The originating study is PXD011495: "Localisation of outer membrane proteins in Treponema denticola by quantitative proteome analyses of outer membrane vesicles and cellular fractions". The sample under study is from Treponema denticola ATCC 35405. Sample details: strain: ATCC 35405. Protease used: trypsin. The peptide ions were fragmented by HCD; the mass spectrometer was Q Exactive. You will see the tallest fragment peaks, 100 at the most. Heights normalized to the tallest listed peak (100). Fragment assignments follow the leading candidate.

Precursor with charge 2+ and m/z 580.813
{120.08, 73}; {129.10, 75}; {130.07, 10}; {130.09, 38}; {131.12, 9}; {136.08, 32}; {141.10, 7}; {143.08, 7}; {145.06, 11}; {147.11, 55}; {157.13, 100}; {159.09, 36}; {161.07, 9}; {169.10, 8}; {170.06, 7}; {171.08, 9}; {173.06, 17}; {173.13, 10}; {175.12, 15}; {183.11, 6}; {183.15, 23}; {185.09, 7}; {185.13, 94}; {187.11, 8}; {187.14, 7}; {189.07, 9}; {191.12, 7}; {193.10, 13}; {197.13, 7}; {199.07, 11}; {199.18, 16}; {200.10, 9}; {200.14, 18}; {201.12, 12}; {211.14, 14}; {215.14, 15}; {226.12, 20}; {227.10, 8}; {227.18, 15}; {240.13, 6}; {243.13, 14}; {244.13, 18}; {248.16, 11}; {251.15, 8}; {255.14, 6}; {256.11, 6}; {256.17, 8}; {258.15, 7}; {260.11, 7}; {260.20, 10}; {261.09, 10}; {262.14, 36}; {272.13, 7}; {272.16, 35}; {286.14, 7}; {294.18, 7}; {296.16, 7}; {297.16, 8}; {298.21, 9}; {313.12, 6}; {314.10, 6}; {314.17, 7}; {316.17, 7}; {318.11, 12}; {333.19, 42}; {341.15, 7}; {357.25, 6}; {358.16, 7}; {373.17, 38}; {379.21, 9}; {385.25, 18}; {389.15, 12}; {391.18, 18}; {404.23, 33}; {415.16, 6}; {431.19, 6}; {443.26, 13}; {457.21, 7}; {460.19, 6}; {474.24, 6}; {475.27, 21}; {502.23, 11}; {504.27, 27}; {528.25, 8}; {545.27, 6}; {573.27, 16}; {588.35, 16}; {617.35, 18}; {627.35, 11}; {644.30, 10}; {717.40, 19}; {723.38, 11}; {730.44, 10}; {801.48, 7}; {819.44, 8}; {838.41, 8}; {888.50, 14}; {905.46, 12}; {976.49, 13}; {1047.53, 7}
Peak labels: 147.11 = y1 +K, 333.19 = y2 +W, 404.23 = y3 +A, 475.27 = y4 +A, 588.35 = y5 +L, 717.40 = y6 +E, 905.46 = y8 +GM, 976.49 = y9 +A, 1047.53 = y10 +A, 185.13 = b2 +LA, 256.17 = b3 +A, 573.27 = b6 +GME, 129.10 = y1-18, 130.09 = y1-17, 316.17 = y2-17, 157.13 = a2, 200.10 = int(AAG), 260.11 = int(AGM), 296.16 = int(ELA-18), 314.17 = int(ELA), 318.11 = int(GME), 389.15 = int(AGME), 431.19 = int(GMEL), 159.09 = imm(W)
Interpretation: LAAGMELAAWK
Match probability: 0.99
PTMs: none | Theoretical neutral mass: 1159.6060 Da | Intensity explained: 41% | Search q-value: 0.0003 | Protein match: Outer membrane hemin-binding protein A (TDE_2056, Q73L10) | Position in protein: 35-45 | Measured neutral mass: 1159.611 Da | Order not fixed by the main ion series: G4-M5